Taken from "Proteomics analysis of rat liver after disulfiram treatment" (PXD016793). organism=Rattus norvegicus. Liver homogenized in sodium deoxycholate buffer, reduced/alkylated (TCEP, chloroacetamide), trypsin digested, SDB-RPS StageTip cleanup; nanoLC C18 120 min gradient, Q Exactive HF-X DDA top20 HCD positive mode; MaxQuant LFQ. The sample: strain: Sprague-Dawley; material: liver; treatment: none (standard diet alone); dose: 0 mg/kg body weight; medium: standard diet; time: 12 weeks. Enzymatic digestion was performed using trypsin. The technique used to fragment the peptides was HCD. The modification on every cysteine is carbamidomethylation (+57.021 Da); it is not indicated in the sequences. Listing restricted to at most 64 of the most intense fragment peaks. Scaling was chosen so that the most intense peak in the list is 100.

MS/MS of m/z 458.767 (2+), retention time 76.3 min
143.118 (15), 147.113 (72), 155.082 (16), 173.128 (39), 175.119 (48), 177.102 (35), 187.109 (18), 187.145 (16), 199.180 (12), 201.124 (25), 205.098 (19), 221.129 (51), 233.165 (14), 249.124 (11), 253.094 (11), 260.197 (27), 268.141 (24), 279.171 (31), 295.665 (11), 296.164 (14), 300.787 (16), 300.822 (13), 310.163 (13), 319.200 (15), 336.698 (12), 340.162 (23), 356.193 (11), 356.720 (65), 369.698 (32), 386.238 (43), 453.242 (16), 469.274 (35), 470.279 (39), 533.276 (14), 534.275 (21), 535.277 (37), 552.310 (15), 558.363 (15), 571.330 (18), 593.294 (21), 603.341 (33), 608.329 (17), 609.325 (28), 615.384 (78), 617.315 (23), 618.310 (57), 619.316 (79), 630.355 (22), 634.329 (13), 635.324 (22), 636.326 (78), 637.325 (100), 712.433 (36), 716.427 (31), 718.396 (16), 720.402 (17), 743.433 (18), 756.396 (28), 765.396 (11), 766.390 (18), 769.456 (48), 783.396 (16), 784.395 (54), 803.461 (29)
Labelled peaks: 147.113 y1 +K | 260.197 y2 +L | 558.363 y5 +GQL | 615.384 y6 +G | 712.433 y7 +P | 356.720 y7²⁺ | 769.456 y8 +G | 205.098 b2 +FG | 177.102 a2 | 340.162 internal PGGQ | 356.193 internal GGQL | 453.242 internal PGGQL
Best match: FGPGGQLLK
P(correct): 0.99
Could also be: none found
PTMs: none
Chemical formula: C43H69N11O11
Bonds covered: 6 of 8
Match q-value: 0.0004
Order not shown by the fragments: G5-L7